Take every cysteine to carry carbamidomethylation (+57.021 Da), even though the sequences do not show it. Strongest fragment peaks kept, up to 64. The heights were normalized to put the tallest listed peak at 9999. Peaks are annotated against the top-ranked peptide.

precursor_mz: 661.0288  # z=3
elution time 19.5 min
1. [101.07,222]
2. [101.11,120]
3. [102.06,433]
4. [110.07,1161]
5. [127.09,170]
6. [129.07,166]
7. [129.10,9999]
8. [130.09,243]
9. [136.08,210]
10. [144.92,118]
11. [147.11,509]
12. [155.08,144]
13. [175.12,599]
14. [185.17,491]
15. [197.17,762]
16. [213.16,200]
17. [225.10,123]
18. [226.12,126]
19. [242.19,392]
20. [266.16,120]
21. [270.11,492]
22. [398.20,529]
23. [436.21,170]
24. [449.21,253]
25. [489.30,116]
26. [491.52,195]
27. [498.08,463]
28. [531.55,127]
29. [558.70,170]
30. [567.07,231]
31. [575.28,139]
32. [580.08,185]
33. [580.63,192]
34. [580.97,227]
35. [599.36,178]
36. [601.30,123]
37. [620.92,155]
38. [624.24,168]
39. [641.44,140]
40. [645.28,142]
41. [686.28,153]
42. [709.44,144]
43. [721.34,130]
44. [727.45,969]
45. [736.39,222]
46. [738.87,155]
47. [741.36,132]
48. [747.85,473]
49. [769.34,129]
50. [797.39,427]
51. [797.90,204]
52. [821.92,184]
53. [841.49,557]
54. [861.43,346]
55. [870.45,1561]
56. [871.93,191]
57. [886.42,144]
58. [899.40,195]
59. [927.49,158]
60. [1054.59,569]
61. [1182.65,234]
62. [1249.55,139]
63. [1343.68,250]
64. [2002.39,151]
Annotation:
147.11 → y1
266.16 → y4++
727.45 → y6
841.49 → y7
1054.59 → y10
1182.65 → y11
821.92 → y15++
870.45 → y16++
580.63 → y16+++
242.19 → b2
129.10 → y1-H2O
130.09 → y1-NH3
709.44 → y6-H2O
861.43 → y16-H2O++
101.11 → a1
270.11 → internal-PGD
398.20 → internal-PGDK
101.07 → immonium Q
102.06 → immonium E
580.97 → y16+++ iso1
Peptide call: KIPGDKCQGGVNPVREVK, probability 90%
Chemical formula: C84H145N27O26S | Monoisotopic mass: 1980.0575 Da | Precursor error: +3.6 ppm | Explained intensity: 63% | Bonds covered: 8 of 17 | Protein match: Sortilin (SORT1, Q99523) | Species: Homo sapiens | Measured neutral mass: 1980.065 Da

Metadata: Biological source: Homo sapiens. Conditions of this sample: material: peripheral blood mononuclear cells; treatment: inflammatory stimulation; extract: cytoplasmic protein fraction; method: Q Exactive, shotgun LC-MS/MS. Peptides were generated by digestion with trypsin. Acquired with HCD fragmentation.